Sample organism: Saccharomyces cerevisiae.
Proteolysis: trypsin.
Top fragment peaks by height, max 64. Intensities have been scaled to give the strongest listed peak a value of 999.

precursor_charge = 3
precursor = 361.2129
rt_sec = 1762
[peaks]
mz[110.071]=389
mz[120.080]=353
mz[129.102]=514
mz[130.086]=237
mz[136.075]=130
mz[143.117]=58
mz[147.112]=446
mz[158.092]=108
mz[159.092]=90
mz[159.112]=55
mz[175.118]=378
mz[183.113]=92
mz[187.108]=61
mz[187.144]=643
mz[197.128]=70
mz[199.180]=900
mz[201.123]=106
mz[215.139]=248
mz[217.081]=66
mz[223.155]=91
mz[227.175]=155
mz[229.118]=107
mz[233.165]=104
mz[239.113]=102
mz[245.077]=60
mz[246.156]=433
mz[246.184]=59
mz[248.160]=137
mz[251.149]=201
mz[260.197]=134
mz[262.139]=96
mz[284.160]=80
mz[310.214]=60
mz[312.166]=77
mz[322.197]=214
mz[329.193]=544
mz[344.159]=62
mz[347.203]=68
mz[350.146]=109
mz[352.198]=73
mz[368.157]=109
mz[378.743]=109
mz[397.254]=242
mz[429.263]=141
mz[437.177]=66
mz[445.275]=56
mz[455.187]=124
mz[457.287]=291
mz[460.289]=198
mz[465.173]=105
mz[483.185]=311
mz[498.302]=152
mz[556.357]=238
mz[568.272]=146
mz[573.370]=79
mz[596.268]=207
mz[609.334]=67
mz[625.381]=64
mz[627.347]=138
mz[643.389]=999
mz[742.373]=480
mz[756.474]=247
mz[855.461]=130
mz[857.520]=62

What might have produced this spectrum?
- ILLDETHLK, 99%

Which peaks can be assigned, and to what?
110.07 = H immonium, 129.10 = y1-18, 130.09 = y1-17, 147.11 = y1, 199.18 = a2, 227.18 = b2, 260.20 = y2, 350.15 = int. ETH-18, 352.20 = int. THL, 368.16 = int. ETH, 397.25 = y3, 483.19 = int. DETH, 498.30 = y4, 609.33 = y5-18, 627.35 = y5, 742.37 = y6, 855.46 = y7
Looks chimeric with: LLTLSVKPGR [z=3] - 175.12 = y1, 329.19 = y3, 457.29 = y4, 556.36 = y5, 643.39 = y6, 756.47 = y7, 857.52 = y8